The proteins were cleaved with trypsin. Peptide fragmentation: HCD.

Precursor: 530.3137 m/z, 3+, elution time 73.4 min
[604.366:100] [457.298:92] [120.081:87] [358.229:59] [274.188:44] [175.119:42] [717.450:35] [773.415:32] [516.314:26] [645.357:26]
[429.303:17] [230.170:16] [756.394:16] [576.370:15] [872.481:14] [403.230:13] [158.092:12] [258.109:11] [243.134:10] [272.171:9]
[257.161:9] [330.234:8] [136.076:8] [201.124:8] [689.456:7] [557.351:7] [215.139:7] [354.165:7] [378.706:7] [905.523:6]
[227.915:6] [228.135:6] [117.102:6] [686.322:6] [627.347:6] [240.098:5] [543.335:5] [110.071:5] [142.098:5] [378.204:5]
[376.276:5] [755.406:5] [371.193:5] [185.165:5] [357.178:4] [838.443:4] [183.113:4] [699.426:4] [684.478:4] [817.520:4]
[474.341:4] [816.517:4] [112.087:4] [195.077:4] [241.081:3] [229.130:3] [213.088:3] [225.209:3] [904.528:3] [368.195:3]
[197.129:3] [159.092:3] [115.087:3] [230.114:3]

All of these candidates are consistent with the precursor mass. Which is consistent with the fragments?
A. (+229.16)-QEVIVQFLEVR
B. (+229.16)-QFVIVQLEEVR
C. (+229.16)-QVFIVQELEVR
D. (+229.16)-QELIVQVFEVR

Option: C; peptide: (+229.16)-QVFIVQELEVR. The counts of b and y ions that match are 6 for A, 10 for B, 12 for C and 4 for D.

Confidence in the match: 0.99
Fragment ions: b(3) at 604.366, b(2) at 457.298, immonium F at 120.081, b(1) at 358.229, y(2) at 274.188, y(1) at 175.119, b(4) at 717.450, y(6) at 773.415, y(4) at 516.314, y(5) at 645.357, a(2) at 429.303, cleaved tag at 230.170, y(6)-NH3 at 756.394, a(3) at 576.370, y(7) at 872.481, y(3) at 403.230, y(1)-NH3 at 158.092, internal QE at 258.109, internal EL at 243.134, y(2)-NH3 at 257.161, a(1) at 330.234, a(4) at 689.456, internal EL-CO at 215.139, internal VQ at 228.135, y(5)-H2O at 627.347, internal QE-H2O at 240.098, y(6)-H2O 2+ at 378.204, y(6)-H2O at 755.406, internal QEL at 371.193, internal VQE at 357.178, b(5) isotope at 817.520, b(5) at 816.517, immonium R-NH3 at 112.087, internal QE-CO at 230.114